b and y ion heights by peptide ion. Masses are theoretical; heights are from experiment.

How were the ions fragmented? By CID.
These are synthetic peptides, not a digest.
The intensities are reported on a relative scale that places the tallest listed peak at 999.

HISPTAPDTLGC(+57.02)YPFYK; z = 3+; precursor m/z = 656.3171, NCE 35
218.121 20 b4++
229.126 20 y3++
251.150 40 b2
268.645 30 b5++
277.652 10 y4++
304.164 20 b6++
310.176 60 y2
338.182 20 b3
352.690 20 b7++
359.184 50 y5++
410.203 40 b8++
435.235 40 b4
439.199 130 y6++
457.245 60 y3
460.727 310 b9++
467.710 80 y7++
517.269 410 b10++
524.252 160 y8++
536.283 110 b5
545.780 360 b11++
554.297 430 y4
574.776 80 y9++
607.320 629 b6
625.795 220 b12++
632.289 80 y10++
680.816 410 y11++
704.373 30 b7
707.327 500 b13++
716.334 60 y12++
717.361 230 y5
755.853 30 b14++
766.858 30 y13++
815.385 30 y14++
819.400 160 b8
829.388 150 b15++
858.901 40 y15++
877.391 240 y6
910.919 799 b16++
915.443 20 y16++
920.447 170 b9
934.413 999 y7
1033.531 50 b10
1047.497 60 y8
1090.553 50 b11
1148.544 30 y9

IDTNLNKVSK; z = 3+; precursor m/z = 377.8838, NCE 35
147.113 40 y1
229.118 150 b2
234.145 220 y2
288.179 60 y5++
330.166 30 b3
333.213 180 y3
400.219 40 b7++
401.743 60 y7++
444.209 30 b4
449.753 20 b8++
452.267 460 y8++
461.308 10 y4
493.269 20 b9++
509.780 999 y9++
557.293 20 b5
575.351 40 y5
799.431 10 b7
802.478 10 y7

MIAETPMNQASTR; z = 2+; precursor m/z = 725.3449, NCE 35
245.132 40 b2
276.167 27 y2
316.169 54 b3
363.199 54 y3
434.236 67 y4
445.212 108 b4
452.719 67 y8++
503.243 54 y9++
546.259 270 b5
562.294 40 y5
567.764 67 y10++
603.283 189 y11++
643.312 27 b6
659.825 54 y12++
676.337 95 y6
774.352 13 b7
807.378 27 y7
888.395 27 b8
904.431 999 y8
1005.478 378 y9
1016.454 40 b9
1087.491 54 b10
1134.521 108 y10
1174.523 27 b11
1205.558 135 y11
1275.571 27 b12

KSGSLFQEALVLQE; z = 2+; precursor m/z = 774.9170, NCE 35
276.119 100 y2
389.203 220 y3
473.272 40 b5
488.271 100 y4
531.285 30 b10++
580.819 130 b11++
601.356 70 y5
620.340 100 b6
637.361 180 b12++
672.393 50 y6
701.390 430 b13++
748.399 80 b7
801.435 40 y7
877.441 90 b8
929.494 70 y8
948.479 130 b9
1061.563 370 b10
1076.562 30 y9
1160.631 999 b11
1273.715 569 b12
1276.678 10 y11

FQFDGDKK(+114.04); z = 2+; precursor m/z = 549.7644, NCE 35
261.156 80 y1
276.134 430 b2
389.251 70 y2
423.203 90 b3
476.230 70 y7++
504.278 40 y3
538.230 80 b4
561.299 110 y4
676.326 230 y5
710.278 50 b6
823.394 999 y6
838.373 50 b7
951.453 20 y7

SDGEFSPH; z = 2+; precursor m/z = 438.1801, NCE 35
156.077 70 y1
203.066 280 b2
253.130 90 y2
260.088 50 b3
337.151 30 y6++
340.162 420 y3
389.130 340 b4
394.664 40 y7++
487.230 999 y4
536.199 150 b5
616.273 70 y5
623.231 30 b6
673.294 719 y6
788.321 10 y7

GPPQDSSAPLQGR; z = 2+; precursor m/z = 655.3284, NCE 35
232.140 80 y2
252.134 20 b3
321.190 10 y6++
360.199 90 y3
364.706 10 y7++
380.193 100 b4
408.222 10 y8++
473.283 60 y4
495.220 270 b5
529.765 30 y10++
570.336 999 y5
578.291 559 y11++
582.252 150 b6
626.818 320 y12++
641.373 310 y6
669.284 60 b7
728.405 270 y7
740.321 270 b8
815.437 430 y8
837.374 20 b9
930.464 230 y9
950.458 50 b10
1058.522 70 y10
1078.516 90 b11
1135.538 40 b12
1155.575 420 y11

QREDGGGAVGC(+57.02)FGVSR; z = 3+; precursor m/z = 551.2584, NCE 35
175.119 49 y1
207.608 16 b3++
262.151 197 y2
283.158 33 y5++
285.167 49 b2
322.143 33 b6++
350.654 49 b7++
361.219 98 y3
363.174 164 y6++
386.173 213 b8++
391.684 229 y7++
414.210 65 b3
418.241 344 y4
435.707 852 b9++
441.219 459 y8++
464.218 328 b10++
476.737 246 y9++
505.248 164 y10++
529.237 540 b4
544.233 508 b11++
562.269 33 y12++
565.309 279 y5
586.258 82 b5
617.767 328 b12++
619.783 82 y13++
643.279 180 b6
646.278 197 b13++
684.304 147 y14++
695.812 344 b14++
700.301 98 b7
725.340 344 y6
739.328 180 b15++
762.355 147 y15++
771.338 491 b8
782.361 999 y7
870.406 164 b9
881.430 131 y8
927.428 65 b10

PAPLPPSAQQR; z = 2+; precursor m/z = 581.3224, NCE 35
169.097 20 b2
266.150 80 b3
379.234 290 b4
392.209 879 y7++
476.287 20 b5
497.277 999 y9++
532.796 80 y10++
686.358 40 y6
783.411 829 y7
896.495 20 y8
993.548 110 y9

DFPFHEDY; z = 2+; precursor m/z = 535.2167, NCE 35
182.081 70 y1
263.103 290 b2
404.169 629 y6++
444.680 40 b7++
477.703 30 y7++
507.224 20 b4
563.210 10 y4
644.283 10 b5
710.278 30 y5
773.325 30 b6
807.331 999 y6
888.352 110 b7

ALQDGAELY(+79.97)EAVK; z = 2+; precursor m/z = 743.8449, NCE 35
246.181 30 y2
313.187 120 b3
317.218 50 y3
401.691 30 y6++
428.214 260 b4
446.261 160 y4
466.212 50 y7++
485.235 100 b5
501.731 50 y8++
530.242 40 y9++
556.273 250 b6
587.755 70 y10++
651.784 999 y11++
685.315 350 b7
689.291 609 y5
708.326 250 y12++
798.399 220 b8
802.375 559 y6
931.417 180 y7
1002.454 200 y8
1041.429 180 b9
1059.476 500 y9
1170.471 70 b10
1174.503 549 y10
1241.509 120 b11
1302.561 20 y11
1340.577 220 b12

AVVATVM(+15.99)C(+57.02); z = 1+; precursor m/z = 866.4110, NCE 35
270.181 50 b3
326.084 999 y2
341.218 75 b4
425.152 475 y3
442.266 275 b5
526.200 649 y4
541.334 749 b6
597.237 824 y5
688.370 749 b7
696.305 774 y6

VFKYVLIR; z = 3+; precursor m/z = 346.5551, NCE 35
175.119 60 y1
201.147 90 y3++
247.144 150 b2
250.681 20 y4++
269.655 10 b4++
288.203 260 y2
319.189 130 b5++
332.213 90 y5++
375.239 70 b3
396.261 230 y6++
401.287 330 y3
432.273 10 b7++
469.795 999 y7++
500.355 20 y4
538.302 20 b4
637.371 60 b5
663.419 50 y5